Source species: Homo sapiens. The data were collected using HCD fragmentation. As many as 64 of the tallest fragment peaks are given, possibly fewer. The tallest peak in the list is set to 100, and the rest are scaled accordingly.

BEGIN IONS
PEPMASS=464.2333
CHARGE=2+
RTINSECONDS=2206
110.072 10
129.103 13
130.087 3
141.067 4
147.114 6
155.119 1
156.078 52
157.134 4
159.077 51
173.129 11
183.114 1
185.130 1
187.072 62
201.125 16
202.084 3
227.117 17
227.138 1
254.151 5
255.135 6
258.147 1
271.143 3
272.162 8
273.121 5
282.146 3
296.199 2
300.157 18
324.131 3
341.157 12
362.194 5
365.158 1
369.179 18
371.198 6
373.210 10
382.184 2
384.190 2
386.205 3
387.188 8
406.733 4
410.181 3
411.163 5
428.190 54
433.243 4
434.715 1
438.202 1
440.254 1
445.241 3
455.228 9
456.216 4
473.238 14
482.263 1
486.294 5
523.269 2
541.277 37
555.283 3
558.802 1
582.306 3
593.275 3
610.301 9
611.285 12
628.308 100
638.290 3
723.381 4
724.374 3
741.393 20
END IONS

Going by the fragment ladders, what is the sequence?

The precursor is at m/z 464.2333, its charge is 2+, and its neutral mass is 926.452 Da.

Here is the y series, read from the C-terminus and starting from water plus a proton (19.018):
y1 156.078: +137.060 = H
y2 227.117: +71.039 = A
y3 341.157: +114.040 = N
y4 428.190: +87.033 = S
y5 541.277: +113.087 = L/I
y6 628.308: +87.031 = S
y7 741.393: +113.085 = L/I
From the end of the y ladder to the whole peptide (MH+): 186.07 = a gap consistent with W, or A + D, or E + G

Start at 1.007 (a proton) and follow the b series from the N-terminus:
b ion 187.072: +186.065 = a gap consistent with W, or A + D, or E + G
b ion 300.157: +113.085 = L/I
b ion 387.188: +87.031 = S

Reading, N- to C-terminus: [gap 186.065]LSLSNAH (unresolved stretches are given as masses). L = Leu or Ile.

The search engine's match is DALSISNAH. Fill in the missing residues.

DA accounts for the 186.065 gap (calc. 186.064).
Calculated mass 926.446 Da; observed 926.452 Da.

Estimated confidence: near certain, 99%
Annotation: 110.072 imm. H, 156.078 y1, 157.134 internal AL-CO, 159.077 a2, 173.129 internal LS-CO, 183.114 internal LS-H2O, 185.130 internal AL, 187.072 b2, 201.125 internal LS, 202.084 internal SN, 227.117 y2, 271.143 y5++, 272.162 a3, 273.121 internal SNA, 282.146 b3-H2O, 300.157 b3, 324.131 y3-NH3, 341.157 y3, 362.194 y7-H2O++, 369.179 b4-H2O, 371.198 y7++, 386.205 internal ISNA, 387.188 b4, 410.181 y4-H2O, 411.163 y4-NH3, 428.190 y4, 455.228 prec-H2O++, 482.263 b5-H2O, 523.269 y5-H2O, 541.277 y5, 610.301 y6-H2O, 611.285 y6-NH3, 628.308 y6, 723.381 y7-H2O, 724.374 y7-NH3, 741.393 y7